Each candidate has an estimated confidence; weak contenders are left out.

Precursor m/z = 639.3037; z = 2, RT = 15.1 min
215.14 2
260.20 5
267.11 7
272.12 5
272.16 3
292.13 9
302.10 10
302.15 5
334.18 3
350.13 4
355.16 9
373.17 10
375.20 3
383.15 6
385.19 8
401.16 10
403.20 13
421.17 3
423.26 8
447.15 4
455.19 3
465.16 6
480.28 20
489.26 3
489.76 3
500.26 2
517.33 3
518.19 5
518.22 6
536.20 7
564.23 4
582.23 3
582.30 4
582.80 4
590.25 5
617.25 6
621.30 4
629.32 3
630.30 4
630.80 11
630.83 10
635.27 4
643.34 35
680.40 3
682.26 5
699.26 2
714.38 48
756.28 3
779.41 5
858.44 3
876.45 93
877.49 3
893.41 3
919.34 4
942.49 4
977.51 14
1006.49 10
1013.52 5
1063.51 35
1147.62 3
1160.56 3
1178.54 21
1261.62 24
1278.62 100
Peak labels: 260.20 = y2 +LK | 423.26 = y3 +Y | 480.28 = y4 +G | 643.34 = y5 +Y | 714.38 = y6 +A | 1006.49 = y8 +EY | 1063.51 = y9 +G | 1178.54 = y10 +D | 272.12 = b3 +VDG | 401.16 = b4 +E | 564.23 = b5 +Y | 635.27 = b6 +A | 383.15 = b4-H2O | 617.25 = b6-H2O | 373.17 = a4 | 630.30 = precursor-H2O^2 | 302.10 = internal DGE | 334.18 = internal GYL | 350.13 = internal GEY | 421.17 = internal GEYA | 455.19 = internal YAYG | 465.16 = internal DGEY
Peptide: VDGEYAYGYLK
Confidence in the match: 0.99
Close rivals: none close
Modified residues: none
Molecular formula: C60H84N12O19
Calculated mass: 1276.5976 Da
Share of listed intensity explained: 39%
Probably co-isolated: MGLTPSTITETK (2+), giving 302.15 = b3 | 403.20 = b4 | 779.41 = y7 | 977.51 = y9 | 1147.62 = y11

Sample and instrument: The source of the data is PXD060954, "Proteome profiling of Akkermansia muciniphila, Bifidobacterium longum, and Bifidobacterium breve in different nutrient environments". In terms of species, the sample is from Akkermansia muciniphila ATCC BAA-835. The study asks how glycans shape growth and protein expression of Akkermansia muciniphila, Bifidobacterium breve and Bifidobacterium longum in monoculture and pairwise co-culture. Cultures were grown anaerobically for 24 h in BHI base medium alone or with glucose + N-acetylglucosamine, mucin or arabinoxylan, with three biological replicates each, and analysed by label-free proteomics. Protein cleavage by trypsin. For these measurements the instrument was timsTOF Pro.